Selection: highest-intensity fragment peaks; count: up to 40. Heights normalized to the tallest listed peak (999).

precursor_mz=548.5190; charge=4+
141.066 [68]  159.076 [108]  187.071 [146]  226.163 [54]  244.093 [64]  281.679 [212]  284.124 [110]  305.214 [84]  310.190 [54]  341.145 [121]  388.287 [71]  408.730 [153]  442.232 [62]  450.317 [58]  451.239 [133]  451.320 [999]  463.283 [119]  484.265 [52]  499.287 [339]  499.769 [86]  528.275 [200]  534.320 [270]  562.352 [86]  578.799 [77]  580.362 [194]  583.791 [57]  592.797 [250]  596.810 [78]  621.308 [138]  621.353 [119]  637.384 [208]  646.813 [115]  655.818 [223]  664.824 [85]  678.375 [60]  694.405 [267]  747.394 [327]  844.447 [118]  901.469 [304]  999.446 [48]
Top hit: [TMTpro]-SAASGS[Phospho]PGPGEGSAGGEK[TMTpro]
Match probability: 99%
Mass error: +0.8 ppm | Explained intensity: 67% | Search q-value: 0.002 | Measured neutral mass: 2190.047 Da | Termini: one end was not made by the enzyme
Matched peaks: y1 451.320; y1²⁺ 226.163; y2 580.362; y3 637.384; y4 694.405; y10²⁺ 596.810; b2 463.283; b3 534.320; b4 621.353; b5 678.375; b8 999.446; y2-H2O 562.352; y2-H2O²⁺ 281.679; y3-H2O²⁺ 310.190; b6-H3PO4 747.394; b7-H3PO4 844.447; b8-H3PO4 901.469; int AS-H2O 141.066; int AS 159.076; int GE 187.071; int GEG 244.093; int PGE 284.124; int GPGE 341.145; cleaved tag 305.214

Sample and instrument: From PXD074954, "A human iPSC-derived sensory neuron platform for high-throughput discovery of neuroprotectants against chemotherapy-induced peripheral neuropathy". Species of origin: Homo sapiens. The sample: run type: fraction series; extract: Fe-NTA phosphopeptide enrichment; fraction: 21. The digestion used trypsin. Spectra from Orbitrap Ascend, fragmentation method HCD.